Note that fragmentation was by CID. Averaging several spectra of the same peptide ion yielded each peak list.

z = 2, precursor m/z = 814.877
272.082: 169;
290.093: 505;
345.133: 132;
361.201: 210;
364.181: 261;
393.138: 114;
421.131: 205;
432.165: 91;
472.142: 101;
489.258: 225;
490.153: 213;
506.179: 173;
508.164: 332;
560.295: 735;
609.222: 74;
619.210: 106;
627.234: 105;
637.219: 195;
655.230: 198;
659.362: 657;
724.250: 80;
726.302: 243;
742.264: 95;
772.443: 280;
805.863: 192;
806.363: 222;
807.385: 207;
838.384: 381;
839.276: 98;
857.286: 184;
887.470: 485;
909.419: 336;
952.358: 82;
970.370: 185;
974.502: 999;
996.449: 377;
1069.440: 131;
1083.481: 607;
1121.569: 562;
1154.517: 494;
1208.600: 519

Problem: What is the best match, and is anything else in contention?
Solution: SSDMSFSDIVAQDVK [confident, 99%]

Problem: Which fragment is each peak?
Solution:
* 272.082 = b3-H2O
* 290.093 = b3
* 361.201 = y3
* 393.138 = a4
* 421.131 = b4
* 489.258 = y4
* 490.153 = b5-H2O
* 508.164 = b5
* 560.295 = y5
* 627.234 = a6
* 637.219 = b6-H2O
* 655.230 = b6
* 659.362 = y6
* 724.250 = b7-H2O
* 742.264 = b7
* 772.443 = y7
* 805.863 = p-H2O 2+
* 806.363 = p-H2O 2+ isotope
* 839.276 = b8-H2O
* 857.286 = b8
* 887.470 = y8
* 952.358 = b9-H2O
* 970.370 = b9
* 974.502 = y9
* 1069.440 = b10
* 1121.569 = y10
* 1208.600 = y11

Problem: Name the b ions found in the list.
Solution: b3, b4, b5, b6, b7, b8, b9 and b10.

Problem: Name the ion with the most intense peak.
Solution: The peak at m/z 974.502 is y9: the last 9 residues (SDIVAQDVK), charge 1+.

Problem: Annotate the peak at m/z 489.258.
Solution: That's y4 at m/z 489.258, in other words the last 4 residues (QDVK), charge 1+.

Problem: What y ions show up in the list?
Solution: y3, y4, y5, y6, y7, y8, y9, y10 and y11.